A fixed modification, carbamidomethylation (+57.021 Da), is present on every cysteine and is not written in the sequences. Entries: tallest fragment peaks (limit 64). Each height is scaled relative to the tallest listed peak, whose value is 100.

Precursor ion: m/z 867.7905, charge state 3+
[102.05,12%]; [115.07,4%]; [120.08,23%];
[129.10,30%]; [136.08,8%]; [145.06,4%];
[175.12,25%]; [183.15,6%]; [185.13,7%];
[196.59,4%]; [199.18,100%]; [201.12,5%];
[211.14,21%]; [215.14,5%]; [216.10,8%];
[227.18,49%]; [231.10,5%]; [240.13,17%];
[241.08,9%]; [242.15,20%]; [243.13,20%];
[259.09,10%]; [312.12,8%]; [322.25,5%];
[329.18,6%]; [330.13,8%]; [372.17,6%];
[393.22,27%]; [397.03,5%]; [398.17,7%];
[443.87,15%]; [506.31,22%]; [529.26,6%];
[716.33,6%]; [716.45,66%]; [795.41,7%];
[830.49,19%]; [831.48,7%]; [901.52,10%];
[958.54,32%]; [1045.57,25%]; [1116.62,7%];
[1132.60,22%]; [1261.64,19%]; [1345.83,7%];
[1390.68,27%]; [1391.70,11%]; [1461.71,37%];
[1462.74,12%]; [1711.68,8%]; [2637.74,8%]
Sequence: LLEEASGALQKAEESSGANPIIAFR
Probability correct: 99%
Molecular formula: C113H185N31O39
Calculated monoisotopic mass: 2600.3446 Da
Mass error: +1.9 ppm
Intensity explained: 78%
Bond coverage: 14 of 24
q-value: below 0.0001
Source protein: Diguanylate cyclase (GGDEF) domain protein (FUT82_10850, A0A0B7GT23)
Precursor neutral mass: 2600.350 Da
Order not shown by the fragments: E3-Q10, P20-I21, A23-F24
Peak identities:
[102.05,12%] [immonium E]; [115.07,4%] [?]; [120.08,23%] [immonium F];
[129.10,30%] [?]; [136.08,8%] [?]; [145.06,4%] [SG internal];
[175.12,25%] [y_1]; [183.15,6%] [PI-CO internal]; [185.13,7%] [AL internal];
[196.59,4%] [?]; [199.18,100%] [a_2]; [201.12,5%] [?];
[211.14,21%] [PI internal]; [215.14,5%] [LE-CO internal]; [216.10,8%] [ASG internal];
[227.18,49%] [b_2]; [231.10,5%] [EE-CO internal]; [240.13,17%] [?];
[241.08,9%] [EE-H2O internal]; [242.15,20%] [LQ internal]; [243.13,20%] [LE internal];
[259.09,10%] [EE internal]; [312.12,8%] [?]; [322.25,5%] [?];
[329.18,6%] [KAE internal]; [330.13,8%] [?]; [372.17,6%] [LEE internal];
[393.22,27%] [y_3]; [397.03,5%] [?]; [398.17,7%] [?];
[443.87,15%] [?]; [506.31,22%] [y_4]; [529.26,6%] [?];
[716.33,6%] [?]; [716.45,66%] [y_6]; [795.41,7%] [y_15++];
[830.49,19%] [y_7]; [831.48,7%] [?]; [901.52,10%] [y_8];
[958.54,32%] [y_9]; [1045.57,25%] [y_10]; [1116.62,7%] [?];
[1132.60,22%] [y_11]; [1261.64,19%] [y_12]; [1345.83,7%] [?];
[1390.68,27%] [y_13]; [1391.70,11%] [?]; [1461.71,37%] [y_14];
[1462.74,12%] [?]; [1711.68,8%] [?]; [2637.74,8%] [?]

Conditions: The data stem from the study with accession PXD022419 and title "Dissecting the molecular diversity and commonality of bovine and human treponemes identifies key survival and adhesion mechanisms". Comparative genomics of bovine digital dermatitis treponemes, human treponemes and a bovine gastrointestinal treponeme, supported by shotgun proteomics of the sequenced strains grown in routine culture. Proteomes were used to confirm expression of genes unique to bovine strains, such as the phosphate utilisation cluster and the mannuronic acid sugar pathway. Sample details: material: cell pellet. Proteolytic enzyme: trypsin. The peptides were measured on Q Exactive.